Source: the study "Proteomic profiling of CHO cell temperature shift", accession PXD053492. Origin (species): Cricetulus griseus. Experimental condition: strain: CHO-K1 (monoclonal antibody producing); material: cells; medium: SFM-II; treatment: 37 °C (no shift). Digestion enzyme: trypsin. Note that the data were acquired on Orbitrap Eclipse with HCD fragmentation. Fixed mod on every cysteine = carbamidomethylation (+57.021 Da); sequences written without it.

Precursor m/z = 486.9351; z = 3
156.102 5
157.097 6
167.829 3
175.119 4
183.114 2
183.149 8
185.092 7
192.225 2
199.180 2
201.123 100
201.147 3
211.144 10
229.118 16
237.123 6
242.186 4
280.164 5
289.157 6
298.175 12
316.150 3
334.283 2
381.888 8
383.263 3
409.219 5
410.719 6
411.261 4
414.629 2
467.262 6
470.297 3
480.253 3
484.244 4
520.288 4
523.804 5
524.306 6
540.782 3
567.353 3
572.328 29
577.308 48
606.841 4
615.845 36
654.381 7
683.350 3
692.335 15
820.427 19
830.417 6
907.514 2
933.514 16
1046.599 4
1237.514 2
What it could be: {"DISPLLKDPASFR": "near certain, 99%"}
Error: -3.0 ppm; Intensity explained: 87%; Bond coverage: 10 of 12; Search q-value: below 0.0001; Neutral mass: 1457.783 Da
Peak assignments:
156.102 5 n/a
157.097 6 SP-CO internal
167.829 3 n/a
175.119 4 y1
183.114 2 n/a
183.149 8 PL-CO internal
185.092 7 SP internal
192.225 2 n/a
199.180 2 n/a
201.123 100 a2
201.147 3 n/a
211.144 10 PL internal
229.118 16 b2
237.123 6 n/a
242.186 4 LK internal
280.164 5 ISP-H2O internal
289.157 6 y5 2+
298.175 12 ISP internal
316.150 3 b3
334.283 2 n/a
381.888 8 y10 3+
383.263 3 n/a
409.219 5 y3
410.719 6 y7 2+
411.261 4 ISPL internal
414.629 2 n/a
467.262 6 y8 2+
470.297 3 LLKD internal
480.253 3 y4
484.244 4 n/a
520.288 4 n/a
523.804 5 y9 2+
524.306 6 y9 2+ M+1
540.782 3 n/a
567.353 3 PLLKD internal
572.328 29 y10 2+
577.308 48 y5
606.841 4 y11-H2O 2+
615.845 36 y11 2+
654.381 7 n/a
683.350 3 n/a
692.335 15 y6
820.427 19 y7
830.417 6 n/a
907.514 2 n/a
933.514 16 y8
1046.599 4 y9
1237.514 2 n/a